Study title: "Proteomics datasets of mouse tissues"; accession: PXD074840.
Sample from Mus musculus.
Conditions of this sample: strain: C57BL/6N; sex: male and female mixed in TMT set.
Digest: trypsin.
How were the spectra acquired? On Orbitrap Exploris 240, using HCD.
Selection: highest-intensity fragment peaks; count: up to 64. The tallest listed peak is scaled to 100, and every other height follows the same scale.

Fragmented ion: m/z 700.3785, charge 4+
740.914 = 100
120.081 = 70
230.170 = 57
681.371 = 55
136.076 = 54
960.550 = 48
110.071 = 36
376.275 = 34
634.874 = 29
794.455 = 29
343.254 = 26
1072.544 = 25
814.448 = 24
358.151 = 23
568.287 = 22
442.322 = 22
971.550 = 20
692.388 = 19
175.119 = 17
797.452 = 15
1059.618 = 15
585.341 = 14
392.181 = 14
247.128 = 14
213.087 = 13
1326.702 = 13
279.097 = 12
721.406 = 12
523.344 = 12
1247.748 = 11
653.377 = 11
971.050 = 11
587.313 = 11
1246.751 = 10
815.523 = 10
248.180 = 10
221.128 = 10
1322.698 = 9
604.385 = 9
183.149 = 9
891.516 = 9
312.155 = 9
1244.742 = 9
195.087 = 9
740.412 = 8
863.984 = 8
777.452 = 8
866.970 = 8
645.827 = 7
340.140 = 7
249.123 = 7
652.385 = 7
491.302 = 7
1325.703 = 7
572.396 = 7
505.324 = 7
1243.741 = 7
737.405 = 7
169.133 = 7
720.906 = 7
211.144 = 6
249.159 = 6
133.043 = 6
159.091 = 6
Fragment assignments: y1+ (376.275), y2+ (523.344), y3+ (652.385), y4++ (505.324), y5++ (585.341), y6++ (634.874), y7++ (692.388), y8++ (740.914), y9++ (814.448), y10++ (863.984), b2+ (195.087), b3+ (358.151), b5+ (568.287), b6+ (681.371), b7+ (794.455), b9+ (1072.544), y18-NH3++ (1322.698), b3-H2O+ (340.140), a6+ (653.377), int. PL-CO (183.149), int. PL (211.144), int. PD (213.087), int. YD (279.097), int. PDV (312.155), int. LYD (392.181), imm H (110.071), imm F (120.081), imm C(cam) (133.043), imm Y (136.076), whole tag (230.170)
Possible sequences:
  HGYPLILYDVFPDVC(+57.02)K(+229.16)EFK(+229.16): very strong, 99%
Chemical formula: C128[13C]8H202N26[15N]2O33S | Monoisotopic mass: 2797.4919 Da | Mass error: -2.5 ppm | Intensity explained: 65% | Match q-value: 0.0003 | From protein: 3-hydroxyisobutyrate dehydrogenase, mitochondrial (Hibadh, Q99L13) | Taxon: Mus musculus | Order taken from the database: H1-G2, P4-L5, Y8-D9